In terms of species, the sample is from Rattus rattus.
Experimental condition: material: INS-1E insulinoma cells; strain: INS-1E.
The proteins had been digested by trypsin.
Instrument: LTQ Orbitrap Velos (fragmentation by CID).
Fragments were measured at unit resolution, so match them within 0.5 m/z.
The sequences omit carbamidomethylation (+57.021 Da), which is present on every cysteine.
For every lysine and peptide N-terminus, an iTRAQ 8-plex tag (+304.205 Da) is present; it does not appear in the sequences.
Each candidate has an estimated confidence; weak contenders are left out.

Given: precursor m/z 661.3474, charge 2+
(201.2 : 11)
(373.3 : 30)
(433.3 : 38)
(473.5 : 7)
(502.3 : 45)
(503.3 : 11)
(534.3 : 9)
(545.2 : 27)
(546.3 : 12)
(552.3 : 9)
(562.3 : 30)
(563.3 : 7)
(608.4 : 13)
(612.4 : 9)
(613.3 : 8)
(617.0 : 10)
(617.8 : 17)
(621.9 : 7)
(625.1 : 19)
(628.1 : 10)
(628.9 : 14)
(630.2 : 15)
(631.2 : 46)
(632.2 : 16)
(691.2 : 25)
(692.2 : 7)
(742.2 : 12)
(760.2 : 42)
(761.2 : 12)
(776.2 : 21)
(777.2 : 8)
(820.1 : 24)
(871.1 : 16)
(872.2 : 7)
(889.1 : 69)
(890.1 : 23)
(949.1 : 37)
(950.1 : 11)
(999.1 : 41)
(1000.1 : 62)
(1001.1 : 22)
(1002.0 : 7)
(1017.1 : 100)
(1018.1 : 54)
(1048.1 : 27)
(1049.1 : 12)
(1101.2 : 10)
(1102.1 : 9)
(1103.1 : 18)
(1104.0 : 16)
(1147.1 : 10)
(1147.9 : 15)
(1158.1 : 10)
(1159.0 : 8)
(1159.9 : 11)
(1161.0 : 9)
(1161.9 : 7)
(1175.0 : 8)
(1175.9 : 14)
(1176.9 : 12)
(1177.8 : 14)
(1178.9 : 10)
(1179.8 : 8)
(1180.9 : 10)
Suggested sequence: QEEEEVVR
Match confidence: high, 99%
Calculated monoisotopic mass: 1320.6828 Da
Matched intensity: 42%
Backbone bonds with an ion: 5 of 7
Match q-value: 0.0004
Protein match: YTH domain-containing family protein (Ythdf1, F7F2Q6)
Interpreted peaks: 373.3 (y3); 502.3 (y4); 631.2 (y5); 760.2 (y6); 889.1 (y7); 433.3 (b1); 562.3 (b2); 691.2 (b3); 820.1 (b4); 949.1 (b5); 742.2 (y6-H2O); 545.2 (b2-NH3); 534.3 (a2); 503.3 (y4 isotope); 546.3 (b2-NH3 isotope); 563.3 (b2 isotope); 632.2 (y5 isotope); 692.2 (b3 isotope); 761.2 (y6 isotope); 890.1 (y7 isotope); 950.1 (b5 isotope)